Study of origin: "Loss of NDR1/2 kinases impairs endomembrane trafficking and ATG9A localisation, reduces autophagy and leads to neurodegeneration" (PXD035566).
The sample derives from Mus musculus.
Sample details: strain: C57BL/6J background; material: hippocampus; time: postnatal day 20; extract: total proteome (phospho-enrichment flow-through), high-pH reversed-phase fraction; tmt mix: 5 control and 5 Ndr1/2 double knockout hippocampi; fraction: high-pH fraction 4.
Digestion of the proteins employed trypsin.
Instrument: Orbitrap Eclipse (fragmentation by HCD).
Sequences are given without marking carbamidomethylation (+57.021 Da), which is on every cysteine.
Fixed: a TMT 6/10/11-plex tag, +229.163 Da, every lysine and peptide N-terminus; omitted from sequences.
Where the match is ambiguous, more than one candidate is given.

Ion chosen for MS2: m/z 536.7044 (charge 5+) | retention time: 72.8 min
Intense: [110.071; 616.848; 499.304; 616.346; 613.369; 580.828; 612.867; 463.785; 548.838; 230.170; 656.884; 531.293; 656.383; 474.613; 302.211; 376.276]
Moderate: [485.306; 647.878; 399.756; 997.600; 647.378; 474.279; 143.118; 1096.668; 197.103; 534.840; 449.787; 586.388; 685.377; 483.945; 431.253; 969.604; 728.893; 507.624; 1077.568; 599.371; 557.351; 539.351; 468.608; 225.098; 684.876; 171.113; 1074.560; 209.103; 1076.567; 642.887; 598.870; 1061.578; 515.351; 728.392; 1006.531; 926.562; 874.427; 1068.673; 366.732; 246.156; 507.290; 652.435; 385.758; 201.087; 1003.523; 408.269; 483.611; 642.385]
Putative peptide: LRGIEQAVQSHAVAEEEARK, probability 99%
Mods: only the fixed ones | Formula: C109[13C]8H197N33[15N]2O36 | Theoretical neutral mass: 2678.4870 Da | Error: -0.5 ppm | Matched intensity: 84% | Bonds covered: 14 of 19 | Taxon: Mus musculus | Precursor neutral mass: 2678.486 Da
Explained peaks: immonium H = 110.071, int. GI-CO = 143.118, int. GI = 171.113, int. SH-CO = 197.103, int. AE = 201.087, int. HA = 209.103, int. SH = 225.098, intact tag = 230.170, y3 2+ = 302.211, y4 2+ = 366.732, y1 = 376.276, b5 2+ = 399.756, y5 2+ = 431.253, b6 2+ = 463.785, b11 3+ = 483.611, b11 3+ iso1 = 483.945, b7 2+ = 499.304, b12 3+ = 507.290, b12 3+ iso1 = 507.624, y2-NH3 = 515.351, y7 2+ = 531.293, b3-NH3 = 539.351, b8 2+ = 548.838, y8 2+ = 580.828, y3-NH3 = 586.388, b9 2+ = 612.867, b9 2+ iso1 = 613.369, y9 2+ = 616.346, y9 2+ iso1 = 616.848, b10-H2O 2+ = 647.378, b10-H2O 2+ iso1 = 647.878, b4-NH3 = 652.435, b10 2+ = 656.383, b10 2+ iso1 = 656.884, y10 2+ = 684.876, y10 2+ iso1 = 685.377, y11 2+ = 728.392, y11 2+ iso1 = 728.893, b6 = 926.562, a7 = 969.604, b7 = 997.600, y7 = 1061.578, a8 = 1068.673, b18 2+ = 1074.560, b8 = 1096.668